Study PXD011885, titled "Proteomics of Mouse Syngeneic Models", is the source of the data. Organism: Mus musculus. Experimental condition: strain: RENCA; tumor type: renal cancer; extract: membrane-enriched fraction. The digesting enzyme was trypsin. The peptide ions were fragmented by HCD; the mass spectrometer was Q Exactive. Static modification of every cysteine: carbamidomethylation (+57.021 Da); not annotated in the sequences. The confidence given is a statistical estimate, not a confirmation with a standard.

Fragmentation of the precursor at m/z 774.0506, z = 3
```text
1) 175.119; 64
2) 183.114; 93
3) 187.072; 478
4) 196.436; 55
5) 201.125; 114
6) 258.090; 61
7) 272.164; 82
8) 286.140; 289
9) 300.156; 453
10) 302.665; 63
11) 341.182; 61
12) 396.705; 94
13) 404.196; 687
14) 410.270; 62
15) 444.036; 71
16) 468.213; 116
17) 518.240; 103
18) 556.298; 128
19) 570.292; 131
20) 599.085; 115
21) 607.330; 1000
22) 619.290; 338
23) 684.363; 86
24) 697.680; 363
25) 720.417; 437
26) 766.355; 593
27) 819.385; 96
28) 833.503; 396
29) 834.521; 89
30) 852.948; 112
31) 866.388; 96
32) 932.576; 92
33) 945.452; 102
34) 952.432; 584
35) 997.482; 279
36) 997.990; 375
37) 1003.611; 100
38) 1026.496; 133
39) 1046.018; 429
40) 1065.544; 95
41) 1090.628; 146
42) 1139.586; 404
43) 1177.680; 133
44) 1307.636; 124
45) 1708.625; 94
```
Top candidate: GEVAEMFSYESSAVILPHTPR (99%)
Elemental formula: C103H158N26O33S
Monoisotopic mass: 2319.1205 Da
Error: +4.1 ppm
Share of listed intensity explained: 37%
Identified fragments:
  175.119 y1
  187.072 b2
  286.140 b3
  300.156 int. EVA
  468.213 b5-18
  607.330 y5
  720.417 y6
  833.503 y7
  932.576 y8
  1003.611 y9
  1090.628 y10
  1177.680 y11
Looks chimeric with: LDPPNRPETSFLWFTNPCK [z=3] - y3 404.196, y4 518.240, y5 619.290, y6 766.355, y7 952.432